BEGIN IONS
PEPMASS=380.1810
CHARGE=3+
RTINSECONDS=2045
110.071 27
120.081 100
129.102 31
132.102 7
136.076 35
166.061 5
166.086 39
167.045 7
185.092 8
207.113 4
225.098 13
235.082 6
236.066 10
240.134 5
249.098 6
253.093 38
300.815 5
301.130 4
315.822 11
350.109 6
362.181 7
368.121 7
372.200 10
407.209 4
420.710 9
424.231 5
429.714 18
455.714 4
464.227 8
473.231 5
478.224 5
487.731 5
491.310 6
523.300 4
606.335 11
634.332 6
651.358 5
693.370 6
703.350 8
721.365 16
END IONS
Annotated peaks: 166.086 [y1 +F], 253.093 [b2 +DH], 368.121 [b3 +D], 362.181 [b6²⁺ +KRA], 235.082 [b2-H2O], 350.109 [b3-H2O], 478.224 [b8-H2O²⁺], 225.098 [a2], 110.071 [H immonium], 120.081 [F immonium], 136.076 [Y immonium]
Assignment: DHDKRAYSF
Chance of being right: 0.99
Next best: none
Molecular formula: C50H71N15O16; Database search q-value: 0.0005; Protein: Ribosomal protein S6 kinase alpha-2 (RPS6KA2, Q15349); Position in protein: 211-219; Precursor neutral mass: 1137.521 Da; Residues the ladder does not order: D1-H2, K4-A6, Y7-S8

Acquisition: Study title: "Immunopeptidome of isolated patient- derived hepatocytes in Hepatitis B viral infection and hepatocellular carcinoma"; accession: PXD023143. Sample source (organism): Homo sapiens. Conditions of this sample: extract: HLA-I bound peptides (immunoprecipitation). The peptides were measured without protease digestion. The measurements used Orbitrap Fusion Lumos as the mass spectrometer and HCD for fragmentation.